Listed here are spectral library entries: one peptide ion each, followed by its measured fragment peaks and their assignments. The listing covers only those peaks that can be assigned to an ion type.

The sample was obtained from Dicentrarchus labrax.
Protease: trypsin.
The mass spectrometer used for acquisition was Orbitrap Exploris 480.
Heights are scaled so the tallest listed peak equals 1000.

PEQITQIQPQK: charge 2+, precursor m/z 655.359
129.102 = 747 "y1-18"
130.087 = 263 "y1-17"
147.113 = 829 "y1"
199.108 = 410 "a2"
227.102 = 505 "b2"
355.160 = 742 "b3"
372.224 = 1000 "y3"
468.245 = 176 "b4"
483.260 = 199 "y4-17"
613.369 = 128 "y5"
697.352 = 143 "b6"
842.475 = 570 "y7"
955.556 = 250 "y8"
1083.619 = 254 "y9"
1212.656 = 132 "y10"
Conf.: 0.99

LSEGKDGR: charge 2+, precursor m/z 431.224
173.128 = 1000 "a2"
175.120 = 99 "y1"
183.113 = 939 "b2-18"
201.123 = 952 "b2"
232.140 = 365 "y2"
266.646 = 132 "y5^2"
322.163 = 326 "y6-18^2"
331.168 = 122 "y6^2"
347.168 = 98 "y3"
374.683 = 918 "y7^2"
532.285 = 496 "y5"
661.327 = 501 "y6"
748.357 = 536 "y7"
Conf.: 0.99